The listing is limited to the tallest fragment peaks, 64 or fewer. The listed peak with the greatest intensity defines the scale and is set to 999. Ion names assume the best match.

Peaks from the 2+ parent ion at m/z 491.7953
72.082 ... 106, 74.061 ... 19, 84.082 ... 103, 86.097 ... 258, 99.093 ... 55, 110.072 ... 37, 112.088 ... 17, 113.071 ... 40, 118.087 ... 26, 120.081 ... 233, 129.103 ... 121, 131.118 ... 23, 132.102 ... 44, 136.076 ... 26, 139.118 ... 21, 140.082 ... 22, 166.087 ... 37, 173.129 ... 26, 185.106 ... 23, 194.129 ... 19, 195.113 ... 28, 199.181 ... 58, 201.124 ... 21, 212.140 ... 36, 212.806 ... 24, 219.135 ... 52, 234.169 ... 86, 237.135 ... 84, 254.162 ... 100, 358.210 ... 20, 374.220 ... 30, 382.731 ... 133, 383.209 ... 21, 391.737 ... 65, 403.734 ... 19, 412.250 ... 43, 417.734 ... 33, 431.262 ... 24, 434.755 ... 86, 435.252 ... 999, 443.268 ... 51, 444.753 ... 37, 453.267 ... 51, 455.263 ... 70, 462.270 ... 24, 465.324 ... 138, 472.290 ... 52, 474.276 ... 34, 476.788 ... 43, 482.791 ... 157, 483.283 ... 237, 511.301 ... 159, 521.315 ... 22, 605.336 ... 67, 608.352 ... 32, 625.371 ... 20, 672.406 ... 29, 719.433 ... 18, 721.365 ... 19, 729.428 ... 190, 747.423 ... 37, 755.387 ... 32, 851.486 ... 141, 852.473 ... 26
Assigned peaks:
132.102  y1
219.135  y2
472.290  y4
672.406  y6
729.428  y7
443.268  y8++
254.162  b2
511.301  b5
608.352  b6
382.731  b7++
851.486  b8
201.124  y2-H2O
358.210  y3-NH3
455.263  y4-NH3
434.755  y8-NH3++
237.135  b2-NH3
747.423  b7-NH3
374.220  b7-NH3++
417.734  b8-NH3++
482.791  p-H2O++
483.283  p-NH3++
86.097  imm(L/I)
112.088  imm(R-NH3)
Rank 1: PRGSIPRSL (very high)
Chemical formula: C42H75N15O12; Monoisotopic mass: 981.5720 Da; Matched intensity: 41%; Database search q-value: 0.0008; Source protein: DNA replication licensing factor MCM6 (MCM6, Q14566); Neutral mass: 981.576 Da

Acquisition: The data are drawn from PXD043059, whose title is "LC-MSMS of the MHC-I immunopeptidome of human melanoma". The biological material was derived from Homo sapiens. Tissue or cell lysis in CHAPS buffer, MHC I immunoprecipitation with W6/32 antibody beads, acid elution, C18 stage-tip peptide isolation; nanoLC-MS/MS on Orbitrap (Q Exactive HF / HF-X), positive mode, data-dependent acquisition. Sample conditions: extract: MHC class I immunoprecipitated peptides. These are peptides measured without any protease digest.